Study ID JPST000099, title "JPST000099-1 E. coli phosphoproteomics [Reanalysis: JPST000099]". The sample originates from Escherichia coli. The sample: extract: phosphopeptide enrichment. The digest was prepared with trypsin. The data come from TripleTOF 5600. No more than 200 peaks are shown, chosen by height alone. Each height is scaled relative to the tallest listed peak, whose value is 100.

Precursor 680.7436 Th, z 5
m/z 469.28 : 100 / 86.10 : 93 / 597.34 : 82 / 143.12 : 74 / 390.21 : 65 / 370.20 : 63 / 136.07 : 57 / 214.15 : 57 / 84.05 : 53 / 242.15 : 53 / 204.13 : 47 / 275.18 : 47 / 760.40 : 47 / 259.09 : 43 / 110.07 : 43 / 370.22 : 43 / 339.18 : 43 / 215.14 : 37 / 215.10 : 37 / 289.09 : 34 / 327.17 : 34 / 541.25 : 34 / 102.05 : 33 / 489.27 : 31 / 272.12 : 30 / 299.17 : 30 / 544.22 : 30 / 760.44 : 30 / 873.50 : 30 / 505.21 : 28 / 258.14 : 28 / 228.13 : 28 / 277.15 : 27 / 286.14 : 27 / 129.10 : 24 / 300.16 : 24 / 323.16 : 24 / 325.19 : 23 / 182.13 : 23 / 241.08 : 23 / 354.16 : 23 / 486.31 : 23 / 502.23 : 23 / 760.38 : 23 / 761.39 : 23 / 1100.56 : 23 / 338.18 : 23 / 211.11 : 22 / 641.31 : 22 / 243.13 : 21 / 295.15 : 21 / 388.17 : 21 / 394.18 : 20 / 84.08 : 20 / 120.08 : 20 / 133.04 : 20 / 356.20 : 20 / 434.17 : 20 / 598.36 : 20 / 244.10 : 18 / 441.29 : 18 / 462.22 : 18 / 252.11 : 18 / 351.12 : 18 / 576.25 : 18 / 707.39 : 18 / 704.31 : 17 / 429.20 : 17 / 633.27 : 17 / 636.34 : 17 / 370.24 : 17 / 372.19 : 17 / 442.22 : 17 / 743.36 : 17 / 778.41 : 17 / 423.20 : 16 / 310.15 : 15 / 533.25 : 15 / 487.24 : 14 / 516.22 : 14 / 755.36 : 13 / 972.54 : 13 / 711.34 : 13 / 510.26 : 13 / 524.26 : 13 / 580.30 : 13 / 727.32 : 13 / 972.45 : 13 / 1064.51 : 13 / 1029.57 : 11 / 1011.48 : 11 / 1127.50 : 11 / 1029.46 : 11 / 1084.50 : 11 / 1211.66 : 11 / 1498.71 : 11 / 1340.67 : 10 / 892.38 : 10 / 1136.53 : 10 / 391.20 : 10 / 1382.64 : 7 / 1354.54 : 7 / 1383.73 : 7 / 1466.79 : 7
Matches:
1. [+57.0215]-IAQVQYLVDGLEEIGVVC[+57.0215]QQAGGHAAFVDAGK - 40%
Measured neutral mass: 3398.682 Da
What each peak is:
84.05 → immonium E-H2O
86.10 → immonium L/I
110.07 → immonium H
120.08 → immonium F
129.10 → y1-H2O
133.04 → immonium C(cam)
143.12 → a1
204.13 → y2
214.15 → a2
242.15 → b2
244.10 → internal DAG
258.14 → y3-NH3
299.17 → internal AQV
300.16 → internal GLE
356.20 → internal QVQ
370.22 → b3
372.19 → y4-H2O
388.17 → internal VC[+57.0215]Q
390.21 → y4
391.20 → internal VQY
441.29 → a4
469.28 → b4
489.27 → y5
516.22 → internal VC[+57.0215]QQ
580.30 → b5-NH3
597.34 → b5
636.34 → y6
707.39 → y7
743.36 → b6-NH3
760.40 → b6
761.39 → y8-NH3
778.41 → y8
873.50 → b7
972.54 → b8
1011.48 → y11-H2O
1100.56 → y12
1498.71 → b13-NH3